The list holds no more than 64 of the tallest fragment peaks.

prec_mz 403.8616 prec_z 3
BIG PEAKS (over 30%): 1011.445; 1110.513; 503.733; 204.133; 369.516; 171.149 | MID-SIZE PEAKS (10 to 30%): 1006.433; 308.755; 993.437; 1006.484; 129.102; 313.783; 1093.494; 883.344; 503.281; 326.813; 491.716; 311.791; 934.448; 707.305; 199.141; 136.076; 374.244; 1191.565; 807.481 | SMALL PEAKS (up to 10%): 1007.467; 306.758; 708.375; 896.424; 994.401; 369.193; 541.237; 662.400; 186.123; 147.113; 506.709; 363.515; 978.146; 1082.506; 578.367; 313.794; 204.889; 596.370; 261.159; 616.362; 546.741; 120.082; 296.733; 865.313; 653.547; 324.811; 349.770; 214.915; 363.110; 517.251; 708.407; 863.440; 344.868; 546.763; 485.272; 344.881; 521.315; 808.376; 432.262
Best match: VVDALGNAIDGK with a calcium ion in place of two protons (+37.947 Da); the site is not settled
Certainty: 90%
Peak annotations: y1 (147.113), y2 (204.133), y5 (541.237), y9 (896.424), y10 (1011.445), y11 (1110.513), b2 (199.141), b10 (1006.433), y1-H2O (129.102), y2-H2O (186.123), y10-H2O (993.437), y10-NH3 (994.401), y11-NH3 (1093.494), y11-H2O 2+ (546.763), a2 (171.149)

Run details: Species in the dataset: Pan troglodytes and Pongo pygmaeus. Conditions of this sample: material: sperm cells. The peptides result from digestion with trypsin. The experiment used Orbitrap Fusion as its mass spectrometer.